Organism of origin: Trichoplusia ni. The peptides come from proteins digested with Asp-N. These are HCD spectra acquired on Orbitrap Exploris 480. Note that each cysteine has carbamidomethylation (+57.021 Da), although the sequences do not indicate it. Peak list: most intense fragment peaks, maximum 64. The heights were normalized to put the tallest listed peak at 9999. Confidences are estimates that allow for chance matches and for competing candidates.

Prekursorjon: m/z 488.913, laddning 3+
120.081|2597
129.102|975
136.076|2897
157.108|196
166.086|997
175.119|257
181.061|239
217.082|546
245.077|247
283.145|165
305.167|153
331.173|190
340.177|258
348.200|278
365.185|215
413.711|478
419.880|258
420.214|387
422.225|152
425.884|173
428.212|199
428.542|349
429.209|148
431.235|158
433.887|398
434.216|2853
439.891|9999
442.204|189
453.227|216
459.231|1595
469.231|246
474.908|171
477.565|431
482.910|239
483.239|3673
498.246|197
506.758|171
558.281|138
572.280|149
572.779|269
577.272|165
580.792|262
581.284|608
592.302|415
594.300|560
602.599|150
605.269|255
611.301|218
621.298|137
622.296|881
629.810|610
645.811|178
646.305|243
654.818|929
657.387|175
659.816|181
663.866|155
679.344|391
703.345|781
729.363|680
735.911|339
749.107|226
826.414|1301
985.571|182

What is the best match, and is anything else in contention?
#1 RSSQYPHRMRF - 0.99

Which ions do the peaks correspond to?
immonium F at 120.081, immonium Y at 136.076, y1 at 166.086, y4^2 at 305.167, b3 at 331.173, y5-NH3^2 at 365.185, y6-NH3^2 at 413.711, y6^2 at 422.225, a4 at 431.235, b4-NH3 at 442.204, y3 at 453.227, b4 at 459.231, parent-H2O^3 at 482.910, parent-NH3^3 at 483.239, b8-NH3^2 at 498.246, b8^2 at 506.758, b9^2 at 572.280, y4-NH3 at 592.302, a5 at 594.300, b5-NH3 at 605.269, y9^2 at 611.301, b5 at 622.296, y10-H2O^2 at 645.811, y10-NH3^2 at 646.305, y10^2 at 654.818, y5-NH3 at 729.363, y6-NH3 at 826.414

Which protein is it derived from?
Large ribosomal subunit protein eL6 (LOC113503104, A0A7E5WJ27), residues 262 to 272.

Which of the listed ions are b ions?
b3, b4, b5, b8 and b9.

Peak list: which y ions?
y1, y3, y4, y6, y9 and y10.

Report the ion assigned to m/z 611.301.
m/z 611.301 is due to y9^2, that is, the last 9 residues (SQYPHRMRF), charge 2+.